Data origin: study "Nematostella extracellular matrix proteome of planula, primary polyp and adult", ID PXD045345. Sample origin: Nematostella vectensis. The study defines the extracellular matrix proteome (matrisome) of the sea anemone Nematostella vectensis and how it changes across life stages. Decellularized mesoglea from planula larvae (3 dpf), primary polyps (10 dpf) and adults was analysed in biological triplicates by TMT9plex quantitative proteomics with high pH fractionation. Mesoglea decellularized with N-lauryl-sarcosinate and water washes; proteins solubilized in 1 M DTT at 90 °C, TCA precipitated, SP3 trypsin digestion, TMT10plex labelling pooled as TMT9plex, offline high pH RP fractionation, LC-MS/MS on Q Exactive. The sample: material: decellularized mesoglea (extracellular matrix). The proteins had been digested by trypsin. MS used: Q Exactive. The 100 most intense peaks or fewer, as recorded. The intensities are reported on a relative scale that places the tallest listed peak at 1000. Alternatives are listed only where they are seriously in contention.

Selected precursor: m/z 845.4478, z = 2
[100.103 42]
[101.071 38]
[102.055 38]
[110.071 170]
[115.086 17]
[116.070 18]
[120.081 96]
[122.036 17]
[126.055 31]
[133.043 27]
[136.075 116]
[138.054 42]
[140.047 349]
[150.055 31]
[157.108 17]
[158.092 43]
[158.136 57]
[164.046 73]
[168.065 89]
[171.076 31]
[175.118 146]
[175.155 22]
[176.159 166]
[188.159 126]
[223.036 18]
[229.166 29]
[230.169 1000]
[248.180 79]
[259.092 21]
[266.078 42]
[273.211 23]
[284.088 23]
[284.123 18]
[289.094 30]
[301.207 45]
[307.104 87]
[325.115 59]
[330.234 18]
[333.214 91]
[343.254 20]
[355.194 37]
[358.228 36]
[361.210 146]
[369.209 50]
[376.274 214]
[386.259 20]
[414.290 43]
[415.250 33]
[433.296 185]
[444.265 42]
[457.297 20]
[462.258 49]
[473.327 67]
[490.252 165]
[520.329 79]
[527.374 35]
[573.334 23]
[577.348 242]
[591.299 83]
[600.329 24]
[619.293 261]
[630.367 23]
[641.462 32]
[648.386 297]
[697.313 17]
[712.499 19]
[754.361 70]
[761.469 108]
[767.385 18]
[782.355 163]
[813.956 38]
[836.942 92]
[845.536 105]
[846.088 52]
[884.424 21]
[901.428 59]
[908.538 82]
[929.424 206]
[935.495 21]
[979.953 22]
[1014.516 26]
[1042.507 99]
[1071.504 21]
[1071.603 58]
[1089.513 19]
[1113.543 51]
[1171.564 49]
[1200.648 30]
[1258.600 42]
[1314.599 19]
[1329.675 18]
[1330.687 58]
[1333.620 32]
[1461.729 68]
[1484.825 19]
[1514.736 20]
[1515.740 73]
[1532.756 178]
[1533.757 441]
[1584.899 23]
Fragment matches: 376.274 y1, 433.296 y2, 520.329 y3, 577.348 y4, 648.386 y5, 761.469 y6, 908.538 y7, 1071.603 y8, 1200.648 y9, 1329.675 y10, 361.210 b1, 490.252 b2, 619.293 b3, 782.355 b4, 929.424 b5, 1042.507 b6, 1113.543 b7, 333.214 a1, 462.258 a2, 591.299 a3, 754.361 a4, 901.428 a5, 1014.516 a6, 102.055 E immonium, 120.081 F immonium, 136.075 Y immonium, 230.169 cleaved tag
Suggested sequence: [TMT6plex]-MEEYFIAGSGK[TMT6plex]
Probability: 0.99
Formula: C71[13C]8H122N14[15N]2O22S
Monoisotopic mass: 1688.8849 Da
Bond coverage: 10 of 10
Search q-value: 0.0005
From protein: Complement component C3 (NvC3-1, B9X080)
Species: Nematostella vectensis
Precursor neutral mass: 1688.881 Da